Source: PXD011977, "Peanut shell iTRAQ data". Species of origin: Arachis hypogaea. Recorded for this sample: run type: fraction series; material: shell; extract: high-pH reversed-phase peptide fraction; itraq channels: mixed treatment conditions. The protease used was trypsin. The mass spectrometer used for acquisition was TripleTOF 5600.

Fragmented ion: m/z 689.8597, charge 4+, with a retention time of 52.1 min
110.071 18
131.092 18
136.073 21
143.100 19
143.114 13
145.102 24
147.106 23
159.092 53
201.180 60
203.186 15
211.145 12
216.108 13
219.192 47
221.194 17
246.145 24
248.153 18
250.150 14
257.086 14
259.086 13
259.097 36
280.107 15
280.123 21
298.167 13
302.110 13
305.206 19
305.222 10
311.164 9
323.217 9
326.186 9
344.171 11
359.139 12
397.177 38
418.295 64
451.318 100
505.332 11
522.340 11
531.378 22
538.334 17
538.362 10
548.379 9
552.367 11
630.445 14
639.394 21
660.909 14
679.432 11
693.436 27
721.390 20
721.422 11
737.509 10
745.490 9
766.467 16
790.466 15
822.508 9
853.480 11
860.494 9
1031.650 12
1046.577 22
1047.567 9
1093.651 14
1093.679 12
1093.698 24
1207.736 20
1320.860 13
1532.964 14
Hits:
1) [iTRAQ8plex]-LLVDDEGLGWDEAWDVTSK[iTRAQ8plex], almost certain, 98%
Calculated mass: 2755.4166 Da; Mass error: -2.5 ppm; Intensity explained: 26%; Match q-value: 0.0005; Neutral mass: 2755.410 Da
Fragment assignments: {"159.092": "W immonium", "418.295": "b1", "451.318": "y1", "531.378": "b2", "630.445": "b3", "639.394": "y3", "745.490": "b4", "853.480": "y5", "860.494": "b5", "1046.577": "b7"}